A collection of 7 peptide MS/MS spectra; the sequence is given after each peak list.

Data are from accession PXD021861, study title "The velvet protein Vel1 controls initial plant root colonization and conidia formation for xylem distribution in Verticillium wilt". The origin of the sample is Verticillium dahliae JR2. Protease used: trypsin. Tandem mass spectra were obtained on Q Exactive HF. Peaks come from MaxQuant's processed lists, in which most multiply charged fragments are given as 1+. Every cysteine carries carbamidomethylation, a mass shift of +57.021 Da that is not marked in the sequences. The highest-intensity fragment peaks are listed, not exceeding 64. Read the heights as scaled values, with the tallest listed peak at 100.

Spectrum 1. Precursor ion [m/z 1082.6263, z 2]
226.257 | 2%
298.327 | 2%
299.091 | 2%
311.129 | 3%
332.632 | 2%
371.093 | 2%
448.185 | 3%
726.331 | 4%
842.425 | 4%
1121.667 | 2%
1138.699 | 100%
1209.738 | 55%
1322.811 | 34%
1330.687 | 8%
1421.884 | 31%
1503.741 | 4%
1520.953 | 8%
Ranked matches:
1. LDANTEVVIAPPALYLPLVR (prob. 90%)
Assigned peaks: b7-NH3 = 726.331, b8 = 842.425, y10-NH3 = 1121.667, y10 = 1138.699, y11 = 1209.738, y12 = 1322.811, y13 = 1421.884, y14 = 1520.953

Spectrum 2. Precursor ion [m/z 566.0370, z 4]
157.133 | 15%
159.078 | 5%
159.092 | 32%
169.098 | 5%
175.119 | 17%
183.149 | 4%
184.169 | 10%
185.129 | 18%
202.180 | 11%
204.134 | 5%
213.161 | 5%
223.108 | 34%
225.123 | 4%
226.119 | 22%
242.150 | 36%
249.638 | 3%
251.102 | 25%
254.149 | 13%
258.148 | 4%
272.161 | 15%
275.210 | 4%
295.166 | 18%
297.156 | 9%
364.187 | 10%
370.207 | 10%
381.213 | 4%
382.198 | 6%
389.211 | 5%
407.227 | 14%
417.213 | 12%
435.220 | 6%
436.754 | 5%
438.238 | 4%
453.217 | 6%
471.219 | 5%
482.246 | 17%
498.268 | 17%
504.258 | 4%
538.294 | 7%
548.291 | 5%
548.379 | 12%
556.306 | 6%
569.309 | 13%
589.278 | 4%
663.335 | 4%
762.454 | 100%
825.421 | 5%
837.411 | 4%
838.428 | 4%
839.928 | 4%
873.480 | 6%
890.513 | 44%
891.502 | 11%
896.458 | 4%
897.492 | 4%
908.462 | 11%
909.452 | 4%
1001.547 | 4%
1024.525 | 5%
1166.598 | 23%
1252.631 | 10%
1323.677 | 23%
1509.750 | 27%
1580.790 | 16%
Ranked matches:
1. PQASSLPAWADLQAHRDNVGK (prob. 90%)
Assigned peaks: imm(W) = 159.092, y2 = 204.134, b2 = 226.119, b3 = 297.156, b5 = 471.219, y9-NH3++ = 504.258, y10++ = 569.309, y7 = 825.421, y8 = 896.458, y9 = 1024.525, y11 = 1252.631, y12 = 1323.677, y13 = 1509.750, y14 = 1580.790

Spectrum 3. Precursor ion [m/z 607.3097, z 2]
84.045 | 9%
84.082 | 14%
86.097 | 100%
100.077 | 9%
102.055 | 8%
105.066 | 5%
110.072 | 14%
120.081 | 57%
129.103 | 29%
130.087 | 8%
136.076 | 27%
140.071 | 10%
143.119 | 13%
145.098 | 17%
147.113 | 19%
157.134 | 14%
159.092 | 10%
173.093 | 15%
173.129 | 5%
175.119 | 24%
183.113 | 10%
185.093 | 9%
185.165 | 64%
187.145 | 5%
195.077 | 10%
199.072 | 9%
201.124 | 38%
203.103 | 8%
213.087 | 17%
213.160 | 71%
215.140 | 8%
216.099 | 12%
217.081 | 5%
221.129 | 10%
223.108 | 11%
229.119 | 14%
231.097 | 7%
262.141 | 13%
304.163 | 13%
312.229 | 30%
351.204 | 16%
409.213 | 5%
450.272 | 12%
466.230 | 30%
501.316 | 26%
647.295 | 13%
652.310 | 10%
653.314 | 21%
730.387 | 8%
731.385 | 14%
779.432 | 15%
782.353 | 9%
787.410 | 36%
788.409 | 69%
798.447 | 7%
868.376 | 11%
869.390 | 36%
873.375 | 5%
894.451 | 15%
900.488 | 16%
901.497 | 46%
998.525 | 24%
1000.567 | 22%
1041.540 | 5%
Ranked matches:
1. ATFDTEVVGFK (prob. 90%)
Assigned peaks: imm(E-H2O) = 84.045, imm(K-NH3) = 84.082, imm(E) = 102.055, imm(F) = 120.081, y1-H2O = 129.103, y1-NH3 = 130.087, a2 = 145.098, y1 = 147.113, b2 = 173.093, y3 = 351.204, y4 = 450.272, y7 = 779.432

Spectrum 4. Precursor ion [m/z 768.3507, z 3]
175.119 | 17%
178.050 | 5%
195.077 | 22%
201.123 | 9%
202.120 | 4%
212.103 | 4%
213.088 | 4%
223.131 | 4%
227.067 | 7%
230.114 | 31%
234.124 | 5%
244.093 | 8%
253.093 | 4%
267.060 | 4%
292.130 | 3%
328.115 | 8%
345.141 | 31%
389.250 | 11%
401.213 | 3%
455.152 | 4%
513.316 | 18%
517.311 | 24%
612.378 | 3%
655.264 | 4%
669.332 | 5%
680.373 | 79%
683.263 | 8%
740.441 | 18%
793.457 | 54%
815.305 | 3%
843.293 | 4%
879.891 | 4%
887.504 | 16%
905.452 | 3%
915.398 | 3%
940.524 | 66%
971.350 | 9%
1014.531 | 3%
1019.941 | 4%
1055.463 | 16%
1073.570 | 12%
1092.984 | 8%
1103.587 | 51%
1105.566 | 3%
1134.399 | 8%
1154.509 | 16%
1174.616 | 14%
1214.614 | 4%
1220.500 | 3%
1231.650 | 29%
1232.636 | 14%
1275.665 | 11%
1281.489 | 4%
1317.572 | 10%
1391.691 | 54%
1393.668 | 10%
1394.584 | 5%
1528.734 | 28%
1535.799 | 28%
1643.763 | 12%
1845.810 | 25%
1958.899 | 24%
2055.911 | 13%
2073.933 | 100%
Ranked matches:
1. TQDLSDDHCQYFIYQTLR (prob. 99%)
Assigned peaks: y1 = 175.119, int LS = 201.123, a2 = 202.120, b2-H2O = 212.103, b2-NH3 = 213.088, b2 = 230.114, int QD = 244.093, int DH = 253.093, int QY = 292.130, b3-NH3 = 328.115, b3 = 345.141, y3 = 389.250, int SDDH = 455.152, y4 = 517.311, y5 = 680.373, y6 = 793.457, y13++ = 879.891, y7 = 940.524, y17-NH3++ = 1092.984, y8 = 1103.587, y9-NH3 = 1214.614, y9 = 1231.650, y11 = 1528.734, y12 = 1643.763, y14 = 1845.810, y15 = 1958.899, y16-H2O = 2055.911, y16 = 2073.933

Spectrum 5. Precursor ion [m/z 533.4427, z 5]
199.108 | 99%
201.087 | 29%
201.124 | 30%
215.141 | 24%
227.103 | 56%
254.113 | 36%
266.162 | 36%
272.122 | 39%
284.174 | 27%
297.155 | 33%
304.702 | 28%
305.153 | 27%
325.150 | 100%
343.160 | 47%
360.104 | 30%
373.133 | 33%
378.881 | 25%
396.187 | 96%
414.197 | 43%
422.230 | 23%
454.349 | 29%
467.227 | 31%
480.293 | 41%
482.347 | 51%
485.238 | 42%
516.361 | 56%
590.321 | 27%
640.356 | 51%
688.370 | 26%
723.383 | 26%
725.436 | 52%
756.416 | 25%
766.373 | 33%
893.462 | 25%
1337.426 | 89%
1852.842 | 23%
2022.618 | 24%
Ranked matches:
1. EAAAAAADDEQAPESEDVHFEPVHK (prob. 90%)
Assigned peaks: int PE-CO = 199.108, b2 = 201.087, int PE = 227.103, b3-H2O = 254.113, y2-H2O = 266.162, b3 = 272.122, y2 = 284.174, int QAP = 297.155, b4-H2O = 325.150, b4 = 343.160, int DDE = 360.104, int DEQ = 373.133, b5-H2O = 396.187, b5 = 414.197, b6-H2O = 467.227, y4 = 480.293, b6 = 485.238, y6 = 756.416, y13-H2O++ = 766.373, y7 = 893.462

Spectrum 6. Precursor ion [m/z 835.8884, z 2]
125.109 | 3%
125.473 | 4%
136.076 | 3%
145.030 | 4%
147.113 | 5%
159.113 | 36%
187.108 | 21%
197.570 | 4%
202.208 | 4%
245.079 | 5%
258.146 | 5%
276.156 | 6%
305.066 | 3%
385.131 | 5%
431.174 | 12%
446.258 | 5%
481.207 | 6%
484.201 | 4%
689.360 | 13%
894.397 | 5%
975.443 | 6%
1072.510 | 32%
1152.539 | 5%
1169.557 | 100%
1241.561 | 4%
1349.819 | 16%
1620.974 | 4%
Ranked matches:
1. SVEDAPPGNDGWAVEK (prob. 99%)
Assigned peaks: y1 = 147.113, a2 = 159.113, b2 = 187.108, int ED = 245.079, y2-H2O = 258.146, y2 = 276.156, b4 = 431.174, y4 = 446.258, int PPGND = 481.207, b5-H2O = 484.201, y6 = 689.360, y9 = 975.443, y10 = 1072.510, y11-NH3 = 1152.539, y11 = 1169.557

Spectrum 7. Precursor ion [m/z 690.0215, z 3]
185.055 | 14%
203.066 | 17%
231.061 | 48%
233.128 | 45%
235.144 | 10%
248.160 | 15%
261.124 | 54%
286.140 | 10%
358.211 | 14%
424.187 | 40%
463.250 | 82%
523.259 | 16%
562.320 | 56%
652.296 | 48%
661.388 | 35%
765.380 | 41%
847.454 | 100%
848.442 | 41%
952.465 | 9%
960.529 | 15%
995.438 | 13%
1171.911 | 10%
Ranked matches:
1. DDLPYYVELLGEVVSQTK (prob. 90%)
Assigned peaks: a2 = 203.066, b2 = 231.061, int PY-CO = 233.128, y2 = 248.160, int PY = 261.124, int GEV = 286.140, y3-H2O = 358.211, int PYY = 424.187, y4 = 463.250, y5 = 562.320, int PYYVE = 652.296, y6 = 661.388, int PYYVEL = 765.380, y8 = 847.454, y9 = 960.529, b8 = 995.438